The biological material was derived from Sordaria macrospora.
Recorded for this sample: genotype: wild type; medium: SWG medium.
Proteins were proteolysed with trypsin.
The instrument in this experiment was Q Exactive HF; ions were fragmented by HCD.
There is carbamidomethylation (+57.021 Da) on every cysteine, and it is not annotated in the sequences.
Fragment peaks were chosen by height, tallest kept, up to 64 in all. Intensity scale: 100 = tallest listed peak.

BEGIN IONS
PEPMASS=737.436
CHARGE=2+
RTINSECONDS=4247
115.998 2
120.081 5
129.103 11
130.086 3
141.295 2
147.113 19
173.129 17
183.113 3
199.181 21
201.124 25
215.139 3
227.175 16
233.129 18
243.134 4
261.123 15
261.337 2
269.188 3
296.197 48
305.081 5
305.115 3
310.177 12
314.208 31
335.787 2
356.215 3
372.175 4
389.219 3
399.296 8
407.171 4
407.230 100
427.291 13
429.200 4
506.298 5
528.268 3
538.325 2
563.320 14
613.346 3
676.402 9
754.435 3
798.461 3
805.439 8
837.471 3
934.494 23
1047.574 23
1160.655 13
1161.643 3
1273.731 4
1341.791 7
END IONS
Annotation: y1 at 147.113, y2 at 310.177, y3 at 407.230, y4 at 506.298, y5 at 563.320, y6 at 676.402, y8 at 934.494, y9 at 1047.574, y10 at 1160.655, y11 at 1273.731, b2 at 201.124, b3 at 314.208, b4 at 427.291, b7 at 798.461, y1-H2O at 129.103, y1-NH3 at 130.086, y3-H2O at 389.219, b2-H2O at 183.113, b3-H2O at 296.197, a2 at 173.129, a4 at 399.296, internal-IL-CO at 199.181, internal-LE-CO at 215.139, internal-IL at 227.175, internal-PY-CO at 233.129, internal-LE at 243.134, internal-PY at 261.123, internal-LEE at 372.175, internal-EELG at 429.200
Proposed sequence: ISILLEELGVPYK, 99%
PTMs: none
Molecular formula: C70H116N14O20
Bond coverage: 10 of 12
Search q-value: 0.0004
Protein: Glutathione S-transferase (SMACR_04477, A0A8S9A1Q6)
Location: 21-33